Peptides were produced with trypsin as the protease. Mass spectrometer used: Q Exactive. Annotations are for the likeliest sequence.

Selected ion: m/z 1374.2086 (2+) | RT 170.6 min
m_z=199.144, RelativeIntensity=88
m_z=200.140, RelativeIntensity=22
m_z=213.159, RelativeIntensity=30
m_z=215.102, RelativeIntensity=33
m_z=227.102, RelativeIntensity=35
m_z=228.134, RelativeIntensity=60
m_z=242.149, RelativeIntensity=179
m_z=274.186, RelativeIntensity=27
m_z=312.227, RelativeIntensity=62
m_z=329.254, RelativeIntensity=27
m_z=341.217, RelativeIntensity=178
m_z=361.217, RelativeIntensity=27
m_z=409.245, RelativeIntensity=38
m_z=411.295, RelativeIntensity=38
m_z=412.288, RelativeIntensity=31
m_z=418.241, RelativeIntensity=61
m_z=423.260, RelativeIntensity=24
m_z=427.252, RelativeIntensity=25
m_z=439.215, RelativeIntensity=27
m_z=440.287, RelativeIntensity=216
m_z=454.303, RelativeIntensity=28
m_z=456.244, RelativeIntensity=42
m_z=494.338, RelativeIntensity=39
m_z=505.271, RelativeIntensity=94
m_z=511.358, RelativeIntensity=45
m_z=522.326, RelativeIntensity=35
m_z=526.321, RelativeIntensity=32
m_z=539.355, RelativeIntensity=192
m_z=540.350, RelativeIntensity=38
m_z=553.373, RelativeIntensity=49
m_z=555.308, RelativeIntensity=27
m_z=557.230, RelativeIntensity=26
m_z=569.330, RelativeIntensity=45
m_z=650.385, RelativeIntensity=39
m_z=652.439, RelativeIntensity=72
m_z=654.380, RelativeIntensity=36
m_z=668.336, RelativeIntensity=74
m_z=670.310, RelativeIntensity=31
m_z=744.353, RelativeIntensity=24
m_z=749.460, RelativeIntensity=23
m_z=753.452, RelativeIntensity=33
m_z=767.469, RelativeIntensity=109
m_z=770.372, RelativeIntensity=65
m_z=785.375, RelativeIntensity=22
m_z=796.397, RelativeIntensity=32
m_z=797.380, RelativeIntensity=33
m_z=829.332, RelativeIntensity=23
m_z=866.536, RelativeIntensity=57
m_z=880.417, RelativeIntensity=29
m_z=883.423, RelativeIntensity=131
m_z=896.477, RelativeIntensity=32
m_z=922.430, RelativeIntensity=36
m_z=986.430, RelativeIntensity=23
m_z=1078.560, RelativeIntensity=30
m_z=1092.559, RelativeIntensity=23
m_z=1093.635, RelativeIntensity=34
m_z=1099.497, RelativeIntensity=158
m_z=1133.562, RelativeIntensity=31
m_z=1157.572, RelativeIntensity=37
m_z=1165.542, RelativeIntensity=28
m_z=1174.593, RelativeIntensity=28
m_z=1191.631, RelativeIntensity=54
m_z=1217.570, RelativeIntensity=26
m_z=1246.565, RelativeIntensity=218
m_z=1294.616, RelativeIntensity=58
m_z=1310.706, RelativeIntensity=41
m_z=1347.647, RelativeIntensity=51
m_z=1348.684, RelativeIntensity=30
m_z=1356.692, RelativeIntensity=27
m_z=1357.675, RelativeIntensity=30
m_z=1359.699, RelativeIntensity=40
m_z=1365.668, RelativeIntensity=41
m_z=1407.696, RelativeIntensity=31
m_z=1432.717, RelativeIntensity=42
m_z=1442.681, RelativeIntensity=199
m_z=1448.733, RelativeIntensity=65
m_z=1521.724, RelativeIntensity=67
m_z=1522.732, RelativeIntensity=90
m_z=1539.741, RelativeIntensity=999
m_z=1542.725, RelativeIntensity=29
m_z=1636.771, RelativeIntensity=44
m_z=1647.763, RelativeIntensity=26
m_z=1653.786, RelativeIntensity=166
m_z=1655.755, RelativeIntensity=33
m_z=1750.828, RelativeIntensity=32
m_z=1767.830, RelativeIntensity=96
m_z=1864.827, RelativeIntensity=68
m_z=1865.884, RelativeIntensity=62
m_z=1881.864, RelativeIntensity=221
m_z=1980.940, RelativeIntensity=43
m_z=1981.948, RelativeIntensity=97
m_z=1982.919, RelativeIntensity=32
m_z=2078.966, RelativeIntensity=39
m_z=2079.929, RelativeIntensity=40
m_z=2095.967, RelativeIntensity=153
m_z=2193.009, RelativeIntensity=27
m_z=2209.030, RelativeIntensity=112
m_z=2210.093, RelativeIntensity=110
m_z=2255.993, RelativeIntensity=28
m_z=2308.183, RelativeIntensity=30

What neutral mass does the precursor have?
2746.403 Da, which is the difference m/z − 1.00728 multiplied by 2.

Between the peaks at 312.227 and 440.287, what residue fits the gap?
The spacing comes out at 128.060. That corresponds to glutamine (Q), residue mass 128.059.

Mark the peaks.
* 199.144 = b2
* 200.140 = int. QV-CO
* 213.159 = int. VL
* 215.102 = int. DV
* 228.134 = int. QV
* 242.149 = int. LQ
* 274.186 = y2
* 312.227 = b3
* 341.217 = int. VLQ
* 361.217 = y3
* 418.241 = y4
* 423.260 = b4-NH3
* 427.252 = int. VIDV
* 440.287 = b4
* 454.303 = int. LQVI
* 456.244 = int. QVID
* 505.271 = y5
* 511.358 = a5
* 522.326 = b5-NH3
* 539.355 = b5
* 652.439 = b6
* 668.336 = y6
* 749.460 = b7-H2O
* 767.469 = b7
* 770.372 = y14^2
* 796.397 = y7
* 866.536 = b8
* 883.423 = y8
* 1099.497 = y10
* 1191.631 = b11-NH3
* 1246.565 = y11
* 1365.668 = parent-NH3^2
* 1442.681 = y13
* 1521.724 = y14-H2O
* 1522.732 = y14-NH3
* 1539.741 = y14
* 1636.771 = y15-NH3
* 1653.786 = y15
* 1750.828 = y16-NH3
* 1767.830 = y16
* 1864.827 = y17-NH3
* 1881.864 = y17
* 1980.940 = y18
* 1981.948 = y18 13C
* 2078.966 = y19-NH3
* 2095.967 = y19
* 2209.030 = y20

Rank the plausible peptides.
VVLQVIDVNNNPPVFSESQYSGSVR
Conf.: 99%